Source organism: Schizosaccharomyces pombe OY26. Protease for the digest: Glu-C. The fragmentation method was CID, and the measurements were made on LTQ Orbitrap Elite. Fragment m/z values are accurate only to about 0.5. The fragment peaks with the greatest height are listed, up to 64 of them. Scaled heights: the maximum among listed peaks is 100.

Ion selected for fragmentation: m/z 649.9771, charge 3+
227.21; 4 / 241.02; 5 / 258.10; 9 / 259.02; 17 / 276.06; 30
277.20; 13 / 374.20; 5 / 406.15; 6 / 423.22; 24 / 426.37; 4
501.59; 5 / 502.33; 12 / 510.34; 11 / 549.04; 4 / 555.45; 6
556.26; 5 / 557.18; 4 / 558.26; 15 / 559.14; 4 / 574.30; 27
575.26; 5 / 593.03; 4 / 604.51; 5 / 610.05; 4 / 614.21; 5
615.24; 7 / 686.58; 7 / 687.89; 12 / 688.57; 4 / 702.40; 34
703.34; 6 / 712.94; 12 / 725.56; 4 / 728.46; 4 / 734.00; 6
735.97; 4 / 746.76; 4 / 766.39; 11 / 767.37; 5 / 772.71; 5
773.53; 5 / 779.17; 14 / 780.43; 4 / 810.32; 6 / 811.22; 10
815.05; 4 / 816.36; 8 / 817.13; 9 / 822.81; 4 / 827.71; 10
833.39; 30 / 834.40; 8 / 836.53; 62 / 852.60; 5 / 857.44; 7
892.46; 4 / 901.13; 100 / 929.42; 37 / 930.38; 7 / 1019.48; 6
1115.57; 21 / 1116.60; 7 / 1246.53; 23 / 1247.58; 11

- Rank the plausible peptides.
  HVVLSDDYWMKPSIEE
Assignment confidence: confident, 99%

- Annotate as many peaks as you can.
  * 259.02 = y2-18
* 510.34 = y8^2
* 558.26 = b9^2 or b14^3
* 574.30 = y5
* 575.26 = y5 M+1
* 687.89 = b11^2
* 702.40 = y6
* 703.34 = y6 M+1
* 766.39 = b7
* 767.37 = b7 M+1
* 816.36 = y7-17
* 827.71 = b14-18^2
* 833.39 = y7
* 834.40 = y7 M+1
* 836.53 = b14^2
* 901.13 = b15^2
* 929.42 = b8
* 930.38 = b8 M+1
* 1019.48 = y8
* 1115.57 = b9
* 1116.60 = b9 M+1
* 1246.53 = b10
* 1247.58 = b10 M+1